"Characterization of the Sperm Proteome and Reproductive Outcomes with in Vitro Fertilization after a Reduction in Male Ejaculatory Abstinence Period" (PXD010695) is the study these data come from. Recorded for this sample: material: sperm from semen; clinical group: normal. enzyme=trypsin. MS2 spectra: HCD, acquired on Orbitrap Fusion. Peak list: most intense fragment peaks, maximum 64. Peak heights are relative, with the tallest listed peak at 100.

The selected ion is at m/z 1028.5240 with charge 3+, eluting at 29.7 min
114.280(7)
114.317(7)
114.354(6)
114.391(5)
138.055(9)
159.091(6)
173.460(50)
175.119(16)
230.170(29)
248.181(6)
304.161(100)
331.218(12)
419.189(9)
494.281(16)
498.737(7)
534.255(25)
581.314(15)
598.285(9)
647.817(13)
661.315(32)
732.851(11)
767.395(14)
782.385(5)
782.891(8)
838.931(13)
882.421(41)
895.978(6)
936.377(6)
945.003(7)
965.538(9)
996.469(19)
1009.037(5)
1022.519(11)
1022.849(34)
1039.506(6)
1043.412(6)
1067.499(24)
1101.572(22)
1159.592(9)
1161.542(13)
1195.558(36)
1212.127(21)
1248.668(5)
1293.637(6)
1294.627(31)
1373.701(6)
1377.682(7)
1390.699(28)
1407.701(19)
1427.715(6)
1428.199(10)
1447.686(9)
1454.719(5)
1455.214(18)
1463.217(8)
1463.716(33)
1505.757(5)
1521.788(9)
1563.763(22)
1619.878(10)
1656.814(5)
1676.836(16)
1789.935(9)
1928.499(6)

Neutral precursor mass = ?
Result 3082.550 Da; calc: (m/z − 1.00728) × 3.

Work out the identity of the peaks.
175.12 (y1 +R); 304.16 (y2 +E); 419.19 (y3 +D); 661.32 (y5 +LE); 936.38 (y7 +C(cam)D); 1293.64 (y8 +K(tmt)); 732.85 (y10++ +GN); 1563.76 (y11 +V); 782.39 (y11++); 1676.84 (y12 +L); 838.93 (y12++); 1789.94 (y13 +I); 945.00 (y14++ +V); 1009.04 (y15++ +Q); 1101.57 (y17++ +NA); 331.22 (b1 +(tmt)-T); 494.28 (b2 +Y); 581.31 (b3 +S); 767.40 (b4 +W); 882.42 (b5 +D); 996.47 (b6 +N); 1067.50 (b7 +A); 1195.56 (b8 +Q); 1294.63 (b9 +V); 1407.70 (b10 +I); 1212.13 (b17++); 1390.70 (b20++ +LED); 1455.21 (b21++ +E); 1039.51 (a7); 1022.52 (p-H2O+++); 1022.85 (p-NH3+++); 159.09 (W immonium); 230.17 (tag ion); 782.89 (y11++ isotope)

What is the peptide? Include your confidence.
(tmt)-TYSWDNAQVILVGNK(tmt)C(cam)DLEDER (confidence 99%)